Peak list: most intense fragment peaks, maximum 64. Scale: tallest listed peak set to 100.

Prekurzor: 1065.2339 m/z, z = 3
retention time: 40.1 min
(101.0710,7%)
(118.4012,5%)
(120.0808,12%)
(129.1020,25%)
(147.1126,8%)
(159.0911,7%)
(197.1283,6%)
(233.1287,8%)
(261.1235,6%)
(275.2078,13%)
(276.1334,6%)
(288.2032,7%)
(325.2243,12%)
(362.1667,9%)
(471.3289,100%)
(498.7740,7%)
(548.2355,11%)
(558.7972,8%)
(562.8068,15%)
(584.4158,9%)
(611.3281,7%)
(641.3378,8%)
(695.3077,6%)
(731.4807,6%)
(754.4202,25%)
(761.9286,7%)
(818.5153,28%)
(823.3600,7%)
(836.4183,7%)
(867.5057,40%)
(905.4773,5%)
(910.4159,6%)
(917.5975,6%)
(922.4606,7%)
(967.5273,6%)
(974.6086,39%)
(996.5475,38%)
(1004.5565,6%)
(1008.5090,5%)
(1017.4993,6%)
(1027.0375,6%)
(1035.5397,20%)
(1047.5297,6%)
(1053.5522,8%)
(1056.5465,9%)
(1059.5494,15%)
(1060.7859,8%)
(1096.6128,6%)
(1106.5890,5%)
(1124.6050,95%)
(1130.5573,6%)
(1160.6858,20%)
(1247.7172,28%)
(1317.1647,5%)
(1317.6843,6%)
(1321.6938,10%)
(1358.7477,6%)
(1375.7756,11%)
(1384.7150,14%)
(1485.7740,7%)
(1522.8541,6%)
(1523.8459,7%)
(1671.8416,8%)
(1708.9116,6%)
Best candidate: AGENRILIEQPYTGEFQSWGVSFIPVKK - 99%
Modified residues: none
Precursor mass error: +6.0 ppm
Bonds covered: 19 of 27
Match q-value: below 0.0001
Source protein: beta-N-acetylhexosaminidase (Amuc_1924, B2UNM1)
Residues: 610-637
Protein's organism: Akkermansia muciniphila
Residues the ladder does not order: A1-I6, G14-E15, G20-V21, P25-V26
Ion assignments:
- y4, 471.3289
- b10, 1124.6050
- b8, 867.5057
- y9, 974.6086
- b9, 996.5475
- y11, 1247.7172
- y7, 818.5153
- b7, 754.4202
- y1-H2O, 129.1020
- y10, 1160.6858
- y18++, 1035.5397
- b10++, 562.8068
- prec-NH3+++, 1059.5494
- b12, 1384.7150
- y2, 275.2078
- Imm-F, 120.0808
- internal-PVK, 325.2243
- internal-PYTGE, 548.2355
- y12, 1375.7756
- y5, 584.4158
- b6, 641.3378
- y1, 147.1126
- internal-PY-CO, 233.1287
- b15, 1671.8416
- b15++, 836.4183
- Imm-W, 159.0911
- b13, 1485.7740
- b11++, 611.3281
- y13++, 761.9286
- y13 isotope, 1523.8459
- b9++, 498.7740
- a2, 101.0710
- b18++, 1017.4993
- internal-PY, 261.1235
- a10, 1096.6128
- internal-FQ, 276.1334
- y13, 1522.8541
- y6, 731.4807
- internal-PV, 197.1283
- y18-NH3++, 1027.0375
- y15, 1708.9116
- internal-PYTGEF, 695.3077
- y12-NH3, 1358.7477
- b18-H2O++, 1008.5090
- b10-H2O, 1106.5890
- y16++, 905.4773

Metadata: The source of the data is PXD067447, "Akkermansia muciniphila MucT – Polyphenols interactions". Source species: Akkermansia muciniphila ATCC BAA-835. Sample details: strain: MucT (ATCC BAA-835); material: cells; medium: basal medium; treatment: vehicle control; time: 21 h. The protein sample was treated with trypsin for digestion. The instrument was Orbitrap Exploris 480, and the fragmentation method was HCD.